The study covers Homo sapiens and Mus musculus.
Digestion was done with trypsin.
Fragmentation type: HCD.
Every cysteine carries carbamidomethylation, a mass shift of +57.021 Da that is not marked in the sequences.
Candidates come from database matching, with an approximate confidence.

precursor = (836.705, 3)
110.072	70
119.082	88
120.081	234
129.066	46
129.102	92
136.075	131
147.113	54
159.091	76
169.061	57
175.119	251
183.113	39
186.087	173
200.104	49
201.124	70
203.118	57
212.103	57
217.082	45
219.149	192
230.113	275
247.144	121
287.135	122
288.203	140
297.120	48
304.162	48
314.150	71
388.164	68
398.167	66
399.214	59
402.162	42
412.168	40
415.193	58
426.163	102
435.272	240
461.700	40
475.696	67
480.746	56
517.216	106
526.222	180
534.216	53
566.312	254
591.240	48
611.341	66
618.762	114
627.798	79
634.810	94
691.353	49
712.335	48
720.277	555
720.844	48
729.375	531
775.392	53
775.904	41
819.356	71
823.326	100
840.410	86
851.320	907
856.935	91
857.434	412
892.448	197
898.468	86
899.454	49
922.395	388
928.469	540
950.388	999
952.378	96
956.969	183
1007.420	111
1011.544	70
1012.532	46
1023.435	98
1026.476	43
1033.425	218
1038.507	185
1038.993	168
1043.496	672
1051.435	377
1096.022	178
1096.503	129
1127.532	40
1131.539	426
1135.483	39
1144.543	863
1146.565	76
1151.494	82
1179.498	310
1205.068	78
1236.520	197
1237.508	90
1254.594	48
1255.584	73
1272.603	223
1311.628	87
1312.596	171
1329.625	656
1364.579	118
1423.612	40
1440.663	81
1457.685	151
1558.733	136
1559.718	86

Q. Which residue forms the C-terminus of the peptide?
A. R, that is, arginine.

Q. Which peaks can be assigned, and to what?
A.
- y1 +R, 175.119
- y2 +L, 288.203
- y3 +F, 435.272
- y4 +M, 566.312
- y5 +Y, 729.375
- y6 +Q, 857.434
- y7 +A, 928.469
- y8 +D, 1043.496
- y9 +T, 1144.543
- y10 +Q, 1272.603
- y11 +G, 1329.625
- y12 +Q, 1457.685
- y13 +T, 1558.733
- b4, 534.216
- b5 +G, 591.240
- b6 +E, 720.277
- b7 +M, 851.320
- b7^2+, 426.163
- b8 +V, 950.388
- b8^2+, 475.696
- b9 +T, 1051.435
- b9^2+, 526.222
- b10 +Q, 1179.498
- b11 +G, 1236.520
- b11^2+, 618.762
- b12 +Q, 1364.579
- y6-17, 840.410
- y8-17, 1026.476
- y10-18, 1254.594
- y10-17, 1255.584
- y10-18^2+, 627.798
- y11-17, 1312.596
- y12-17, 1440.663
- b9-18, 1033.425
- b9-18^2+, 517.216
- a7, 823.326
- a8, 922.395
- a9, 1023.435
- a10, 1151.494
- internal-VT-18, 183.113
- internal-QG, 186.087
- internal-AQ, 200.104
- internal-VT, 201.124
- internal-TQ-18, 212.103
- internal-TD, 217.082
- internal-TQ, 230.113
- internal-TQG, 287.135
- internal-GQTD, 402.162
- internal-TQGQ, 415.193
- Imm-F, 120.081
- Imm-Y, 136.075

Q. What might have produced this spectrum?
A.
1. MRDMGEMVTQGQTDAQYMFLR (confidence 0.99)

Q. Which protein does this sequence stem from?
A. Spectrin beta chain, non-erythrocytic 1 (SPTBN1, Q01082, Homo sapiens), residues 1121 to 1141; the same sequence is also encoded elsewhere (other genes: 1).

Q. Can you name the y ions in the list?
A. y1, y2, y3, y4, y5, y6, y7, y8, y9, y10, y11, y12 and y13.

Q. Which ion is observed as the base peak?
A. m/z 950.388 is assigned as b8, that is, the first 8 residues (MRDMGEMV), charge 1+.